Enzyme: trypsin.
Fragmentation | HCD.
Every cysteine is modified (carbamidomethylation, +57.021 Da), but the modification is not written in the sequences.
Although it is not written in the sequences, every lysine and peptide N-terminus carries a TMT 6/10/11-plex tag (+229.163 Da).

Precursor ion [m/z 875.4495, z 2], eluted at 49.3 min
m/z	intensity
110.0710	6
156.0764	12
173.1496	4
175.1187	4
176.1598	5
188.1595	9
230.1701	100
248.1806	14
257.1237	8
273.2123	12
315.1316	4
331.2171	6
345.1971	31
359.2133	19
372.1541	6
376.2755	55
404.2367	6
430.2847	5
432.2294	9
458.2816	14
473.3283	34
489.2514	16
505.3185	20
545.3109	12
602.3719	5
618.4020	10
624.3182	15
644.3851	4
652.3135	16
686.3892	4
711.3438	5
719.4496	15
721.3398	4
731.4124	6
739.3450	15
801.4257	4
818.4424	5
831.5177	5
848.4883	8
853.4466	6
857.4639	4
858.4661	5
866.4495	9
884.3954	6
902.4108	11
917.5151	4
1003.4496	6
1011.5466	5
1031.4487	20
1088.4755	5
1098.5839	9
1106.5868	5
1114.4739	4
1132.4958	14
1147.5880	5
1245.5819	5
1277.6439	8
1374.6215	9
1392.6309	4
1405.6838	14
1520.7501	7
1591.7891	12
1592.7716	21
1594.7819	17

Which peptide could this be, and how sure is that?
DSGYSYETIEK [almost certain, 99%]

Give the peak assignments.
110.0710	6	none
156.0764	12	none
173.1496	4	none
175.1187	4	none
176.1598	5	none
188.1595	9	none
230.1701	100	intact tag
248.1806	14	none
257.1237	8	none
273.2123	12	none
315.1316	4	none
331.2171	6	none
345.1971	31	b1+
359.2133	19	none
372.1541	6	none
376.2755	55	y1+
404.2367	6	a2+
430.2847	5	none
432.2294	9	b2+
458.2816	14	none
473.3283	34	none
489.2514	16	b3+
505.3185	20	y2+
545.3109	12	none
602.3719	5	none
618.4020	10	y3+
624.3182	15	a4+
644.3851	4	none
652.3135	16	b4+
686.3892	4	none
711.3438	5	none
719.4496	15	y4+
721.3398	4	b5-H2O+
731.4124	6	none
739.3450	15	b5+
801.4257	4	none
818.4424	5	none
831.5177	5	none
848.4883	8	y5+
853.4466	6	none
857.4639	4	none
858.4661	5	none
866.4495	9	parent-H2O++
884.3954	6	b6-H2O+
902.4108	11	b6+
917.5151	4	none
1003.4496	6	a7+
1011.5466	5	y6+
1031.4487	20	b7+
1088.4755	5	none
1098.5839	9	y7+
1106.5868	5	none
1114.4739	4	none
1132.4958	14	b8+
1147.5880	5	none
1245.5819	5	b9+
1277.6439	8	none
1374.6215	9	b10+
1392.6309	4	none
1405.6838	14	none
1520.7501	7	none
1591.7891	12	none
1592.7716	21	none
1594.7819	17	none

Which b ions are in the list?
b1, b2, b3, b4, b5, b6, b7, b8, b9 and b10.